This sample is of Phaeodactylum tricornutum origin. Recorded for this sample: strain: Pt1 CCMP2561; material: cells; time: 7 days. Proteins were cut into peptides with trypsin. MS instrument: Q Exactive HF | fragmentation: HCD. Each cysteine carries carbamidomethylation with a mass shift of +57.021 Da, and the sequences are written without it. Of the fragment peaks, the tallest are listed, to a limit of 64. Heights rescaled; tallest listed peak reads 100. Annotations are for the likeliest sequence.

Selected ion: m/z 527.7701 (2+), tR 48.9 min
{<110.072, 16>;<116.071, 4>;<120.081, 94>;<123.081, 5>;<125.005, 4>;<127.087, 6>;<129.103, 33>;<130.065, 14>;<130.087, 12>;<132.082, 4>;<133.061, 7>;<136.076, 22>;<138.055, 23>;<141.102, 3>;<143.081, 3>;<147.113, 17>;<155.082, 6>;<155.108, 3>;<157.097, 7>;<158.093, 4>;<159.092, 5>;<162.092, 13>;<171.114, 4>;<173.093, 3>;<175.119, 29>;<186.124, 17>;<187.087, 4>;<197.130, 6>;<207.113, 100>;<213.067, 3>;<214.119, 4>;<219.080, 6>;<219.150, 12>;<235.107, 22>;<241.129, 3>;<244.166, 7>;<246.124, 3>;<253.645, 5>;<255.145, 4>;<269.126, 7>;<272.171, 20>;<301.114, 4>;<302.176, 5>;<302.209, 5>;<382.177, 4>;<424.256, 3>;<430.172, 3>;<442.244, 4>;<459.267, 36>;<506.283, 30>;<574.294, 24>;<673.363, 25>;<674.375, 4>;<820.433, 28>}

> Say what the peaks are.
120.081 F immonium, 158.093 y1-NH3, 171.114 int AV, 175.119 y1, 207.113 a2, 235.107 b2, 301.114 int DNA, 382.177 b3, 442.244 y4-NH3, 459.267 y4, 574.294 y5, 673.363 y6, 820.433 y7

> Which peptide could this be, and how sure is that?
SFFVDNAVR - 0.99